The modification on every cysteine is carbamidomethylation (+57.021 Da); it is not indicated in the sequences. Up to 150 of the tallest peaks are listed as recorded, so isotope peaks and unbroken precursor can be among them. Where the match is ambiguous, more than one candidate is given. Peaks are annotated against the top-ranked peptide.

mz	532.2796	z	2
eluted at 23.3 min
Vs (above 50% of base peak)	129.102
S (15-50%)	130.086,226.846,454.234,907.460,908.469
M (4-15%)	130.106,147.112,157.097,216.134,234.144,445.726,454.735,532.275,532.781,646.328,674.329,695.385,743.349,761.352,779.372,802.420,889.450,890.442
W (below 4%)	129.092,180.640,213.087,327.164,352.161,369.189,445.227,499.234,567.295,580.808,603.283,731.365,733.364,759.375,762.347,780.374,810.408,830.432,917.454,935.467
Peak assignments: [(147.112, "y1 +K"), (234.144, "y2 +S"), (695.385, "y6"), (810.408, "y7 +D"), (907.460, "y8 +P"), (454.234, "y8++"), (157.097, "b2 +GV"), (759.375, "b7"), (917.454, "b9 +AS"), (130.086, "y1-NH3"), (216.134, "y2-H2O"), (889.450, "y8-H2O"), (890.442, "y8-NH3"), (445.227, "y8-H2O++"), (445.726, "y8-NH3++"), (129.102, "a2"), (532.275, "prec++"), (213.087, "int. PD"), (369.189, "int. PDR"), (603.283, "int. PDRFS"), (130.106, "a2 isotope"), (454.735, "y8++ isotope"), (532.781, "prec++ isotope"), (908.469, "y8 isotope")]
Best hit: GVPDRFSASK
Confidence: 99%
Other candidates: none close
PTMs: none | Chemical formula: C46H74N14O15 | Calculated monoisotopic mass: 1062.5458 Da | Bond coverage: 6 of 9 | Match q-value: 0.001 | Source protein: Immmunoglobulin lambda light chain variable region (IGL, A0A0A1E567) | Taxon: Equus caballus | Neutral mass: 1062.545 Da | Peptide ends: one end was not made by the enzyme

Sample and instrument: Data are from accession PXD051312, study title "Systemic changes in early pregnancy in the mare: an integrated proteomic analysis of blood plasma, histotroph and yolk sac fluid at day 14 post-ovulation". Species sampled: Equus caballus. Plasma lysed in Na2CO3 with inhibitors, sonicated, urea/thiourea denatured, reduced (DTT), alkylated (iodoacetamide), Lys-C/trypsin digested, lipids precipitated with formic acid, desalted; processed in batches of 12; LC-MS/MS on Orbitrap (Exactive Plus / Exploris 480). Conditions of this sample: health: non-pregnant; time: day 14 post-ovulation. Digestion was done with trypsin. Fragmentation: HCD.